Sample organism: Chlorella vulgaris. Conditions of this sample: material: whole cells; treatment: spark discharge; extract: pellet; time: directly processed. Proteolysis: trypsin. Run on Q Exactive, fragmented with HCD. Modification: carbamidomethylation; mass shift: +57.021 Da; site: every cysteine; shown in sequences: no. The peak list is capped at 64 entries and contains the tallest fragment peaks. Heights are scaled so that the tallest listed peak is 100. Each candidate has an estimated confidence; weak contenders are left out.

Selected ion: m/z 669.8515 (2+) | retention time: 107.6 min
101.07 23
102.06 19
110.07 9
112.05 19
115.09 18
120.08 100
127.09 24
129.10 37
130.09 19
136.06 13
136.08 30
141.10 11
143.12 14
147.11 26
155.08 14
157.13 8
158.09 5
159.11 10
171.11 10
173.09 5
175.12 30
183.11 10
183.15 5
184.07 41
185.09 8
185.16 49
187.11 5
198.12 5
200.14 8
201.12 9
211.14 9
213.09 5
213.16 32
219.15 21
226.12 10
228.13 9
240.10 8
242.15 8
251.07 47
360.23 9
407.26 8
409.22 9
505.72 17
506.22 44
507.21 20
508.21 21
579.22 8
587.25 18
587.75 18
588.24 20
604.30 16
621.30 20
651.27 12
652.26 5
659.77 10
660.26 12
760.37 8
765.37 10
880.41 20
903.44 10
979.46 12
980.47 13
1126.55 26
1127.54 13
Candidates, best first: {"IVFVDNEDFLK": 0.99}
Chemical formula: C63H95N13O19
Calculated monoisotopic mass: 1337.6867 Da
Intensity explained: 36%
Cleavages seen: 6 of 10
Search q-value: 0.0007
Protein match: lactoylglutathione lyase (D9Q98_003052, A0A9D4TVW1)
Residues: 299-309
Neutral mass: 1337.688 Da
Order not fixed by the main ion series: I1-V2, N6-D8, F9-L10
Fragment assignments: immonium E = 102.06 | immonium F = 120.08 | y1-H2O = 129.10 | y1-NH3 = 130.09 | y1 = 147.11 | a2 = 185.16 | b2 = 213.16 | b3 = 360.23 | y3 = 407.26 | y10-H2O++ = 604.30 | y6 = 765.37 | y7 = 880.41 | y8 = 979.46 | y8 13C = 980.47 | y9 = 1126.55